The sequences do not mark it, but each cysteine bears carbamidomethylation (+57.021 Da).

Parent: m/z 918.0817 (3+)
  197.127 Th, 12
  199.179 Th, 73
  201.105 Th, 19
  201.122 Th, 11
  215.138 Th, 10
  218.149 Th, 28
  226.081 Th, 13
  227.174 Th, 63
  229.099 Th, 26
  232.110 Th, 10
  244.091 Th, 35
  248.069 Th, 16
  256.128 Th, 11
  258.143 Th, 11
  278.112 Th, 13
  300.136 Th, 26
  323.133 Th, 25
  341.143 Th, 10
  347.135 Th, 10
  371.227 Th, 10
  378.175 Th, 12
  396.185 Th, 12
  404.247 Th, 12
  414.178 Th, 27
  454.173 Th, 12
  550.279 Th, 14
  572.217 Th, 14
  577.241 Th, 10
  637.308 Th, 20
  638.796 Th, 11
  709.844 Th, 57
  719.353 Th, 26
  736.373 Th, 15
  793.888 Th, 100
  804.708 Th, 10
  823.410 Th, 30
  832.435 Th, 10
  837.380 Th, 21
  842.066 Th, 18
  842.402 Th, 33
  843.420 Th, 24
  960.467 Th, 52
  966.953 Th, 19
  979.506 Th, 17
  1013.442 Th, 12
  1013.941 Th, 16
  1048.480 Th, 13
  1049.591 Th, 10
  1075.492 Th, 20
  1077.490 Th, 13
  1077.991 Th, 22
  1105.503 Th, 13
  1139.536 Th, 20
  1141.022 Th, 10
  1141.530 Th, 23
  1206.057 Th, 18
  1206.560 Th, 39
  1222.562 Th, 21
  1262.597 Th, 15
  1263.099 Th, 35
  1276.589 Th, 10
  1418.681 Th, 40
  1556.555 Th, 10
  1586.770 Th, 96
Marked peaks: 550.28 = y4, 637.31 = y5 +S, 736.37 = y6 +V, 823.41 = y7 +S, 960.47 = y8 +H, 1075.49 = y9 +D, 1222.56 = y10 +F, 1418.68 = y12 +PV, 709.84 = y12^2, 1586.77 = y14 +PA, 793.89 = y14^2, 843.42 = y15^2 +V, 966.95 = y17^2 +SC, 1048.48 = y18^2 +Y, 1105.50 = y19^2 +N, 1141.02 = y20^2 +A, 244.09 = b2 +EN, 341.14 = b3 +P, 719.35 = y6-NH3, 226.08 = b2-H2O, 323.13 = b3-H2O, 454.17 = b4-H2O, 197.13 = int VP, 201.11 = int PM-CO, 229.10 = int PM, 248.07 = int SC, 278.11 = int NY, 300.14 = int PMA, 347.14 = int SCV, 414.18 = int NPMA, 577.24 = int PMANY, 1141.53 = y20^2 isotope
Suggested sequence: ENPMANYSCVPAPVFDHSVSPFMR
Probability correct: 99%
Modified residues: only the fixed ones
Formula: C121H178N32O36S3
Monoisotopic mass: 2751.2244 Da
Precursor mass error: -0.4 ppm
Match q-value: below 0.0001
Protein match: Sulfotransferase (SULT1C4, A0A671YMK0)
Location: 248-271
Protein's organism: Sparus aurata
Observed mass: 2751.223 Da
Likely co-fragmented peptide: IIIGSLKEEFGEGTHCFIGEESVAK, charge 3, m/z 917.46; its peaks: 218.15 = y2, 227.17 = b2, 404.25 = y4, 832.44 = y8, 979.51 = y9, 1139.54 = y10, 1276.59 = y11

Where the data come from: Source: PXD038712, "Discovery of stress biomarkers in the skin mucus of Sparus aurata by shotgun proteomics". The sample under study is from Sparus aurata. Conditions of this sample: material: skin mucus; treatment: hypoxia. Digestion protease: trypsin. Tandem mass spectra were obtained on Q Exactive.